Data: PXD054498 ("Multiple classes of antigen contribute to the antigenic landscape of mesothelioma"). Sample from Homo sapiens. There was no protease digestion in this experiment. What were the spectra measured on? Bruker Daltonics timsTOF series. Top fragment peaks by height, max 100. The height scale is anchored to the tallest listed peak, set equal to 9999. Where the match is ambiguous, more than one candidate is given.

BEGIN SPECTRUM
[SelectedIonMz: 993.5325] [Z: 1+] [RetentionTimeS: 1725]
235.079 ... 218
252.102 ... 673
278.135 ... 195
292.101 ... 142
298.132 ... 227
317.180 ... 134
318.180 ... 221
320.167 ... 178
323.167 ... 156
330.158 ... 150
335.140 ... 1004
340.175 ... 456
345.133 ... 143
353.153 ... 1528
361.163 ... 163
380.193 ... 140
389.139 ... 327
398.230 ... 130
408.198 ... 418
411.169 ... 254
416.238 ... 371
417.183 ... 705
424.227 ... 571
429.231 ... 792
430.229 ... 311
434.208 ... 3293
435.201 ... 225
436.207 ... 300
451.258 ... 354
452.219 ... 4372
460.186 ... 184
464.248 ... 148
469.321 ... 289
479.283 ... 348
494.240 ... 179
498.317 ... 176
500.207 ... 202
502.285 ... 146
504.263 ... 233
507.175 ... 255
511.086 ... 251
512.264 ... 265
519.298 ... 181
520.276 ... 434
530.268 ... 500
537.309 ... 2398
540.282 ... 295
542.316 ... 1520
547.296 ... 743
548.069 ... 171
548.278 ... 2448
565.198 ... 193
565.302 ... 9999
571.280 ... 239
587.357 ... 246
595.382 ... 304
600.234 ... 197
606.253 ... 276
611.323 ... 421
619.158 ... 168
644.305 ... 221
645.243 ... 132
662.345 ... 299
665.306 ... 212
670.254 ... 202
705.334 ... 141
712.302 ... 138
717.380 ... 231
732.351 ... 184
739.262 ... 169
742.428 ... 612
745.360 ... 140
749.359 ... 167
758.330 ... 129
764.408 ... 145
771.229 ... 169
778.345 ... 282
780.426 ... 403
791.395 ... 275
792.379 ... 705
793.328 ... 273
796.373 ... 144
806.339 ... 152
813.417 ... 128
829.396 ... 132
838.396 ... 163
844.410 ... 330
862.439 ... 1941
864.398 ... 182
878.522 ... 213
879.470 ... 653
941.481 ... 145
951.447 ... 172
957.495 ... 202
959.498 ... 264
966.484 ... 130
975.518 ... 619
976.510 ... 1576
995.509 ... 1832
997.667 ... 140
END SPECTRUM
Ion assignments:
* 565.30 = b(5)
* 452.22 = b(4)
* 434.21 = b(4)-H2O
* 548.28 = b(5)-NH3
* 537.31 = a(5)
* 862.44 = b(8)
* 976.51 = precursor-NH3
* 353.15 = b(3)
* 542.32 = y(5)
* 429.23 = y(4)
* 547.30 = b(5)-H2O
* 252.10 = b(2)
* 879.47 = y(8)
* 975.52 = precursor-H2O
* 742.43 = y(7)
* 424.23 = a(4)
* 451.26 = HTVL internal
* 844.41 = b(8)-H2O
* 430.23 = y(4) iso1
* 662.35 = b(6)
* 791.40 = b(7)
* 298.13 = PEA internal
* 435.20 = b(4)-NH3
Sequence: NHTVLPEAL
Estimated confidence: 0.99
Elemental formula: C44H72N12O14
Precursor error: -3.9 ppm
Measured neutral mass: 992.525 Da